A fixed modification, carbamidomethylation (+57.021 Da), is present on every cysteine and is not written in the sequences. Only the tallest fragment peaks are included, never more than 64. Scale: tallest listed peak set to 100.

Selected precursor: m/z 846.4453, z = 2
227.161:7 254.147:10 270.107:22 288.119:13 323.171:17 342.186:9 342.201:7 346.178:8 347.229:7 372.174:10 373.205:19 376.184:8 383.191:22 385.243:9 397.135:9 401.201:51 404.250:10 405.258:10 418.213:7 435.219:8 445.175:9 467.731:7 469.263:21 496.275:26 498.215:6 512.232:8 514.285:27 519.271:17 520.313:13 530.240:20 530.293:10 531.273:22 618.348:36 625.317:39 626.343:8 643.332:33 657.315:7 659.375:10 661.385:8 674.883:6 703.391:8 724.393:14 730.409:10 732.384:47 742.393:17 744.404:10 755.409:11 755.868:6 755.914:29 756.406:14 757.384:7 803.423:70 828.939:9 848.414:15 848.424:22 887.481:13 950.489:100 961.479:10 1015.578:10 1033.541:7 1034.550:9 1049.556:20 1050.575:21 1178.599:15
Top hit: ESALLEVFADVNGVTK [confident]
Modified residues: none | Share of listed intensity explained: 51% | Cleavages seen: 9 of 15 | Precursor neutral mass: 1690.876 Da
Ion assignments: 270.107 b3-H2O+, 288.119 b3+, 342.201 int LEV, 347.229 y3+, 373.205 a4+, 376.184 int EVF, 383.191 b4-H2O+, 385.243 int SALL, 401.201 b4+, 404.250 y4+, 496.275 b5-H2O+, 514.285 b5+, 625.317 b6-H2O+, 643.332 b6+, 732.384 y7+, 742.393 b7+, 803.423 y8+, 950.489 y9+, 1049.556 y10+, 1178.599 y11+

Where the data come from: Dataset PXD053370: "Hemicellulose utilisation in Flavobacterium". Organism(s): Flavobacterium sp. F52. Sample conditions: material: whole cells; medium: minimal A medium with glucose. Digested with trypsin. The mass spectrometer used for acquisition was Orbitrap Fusion.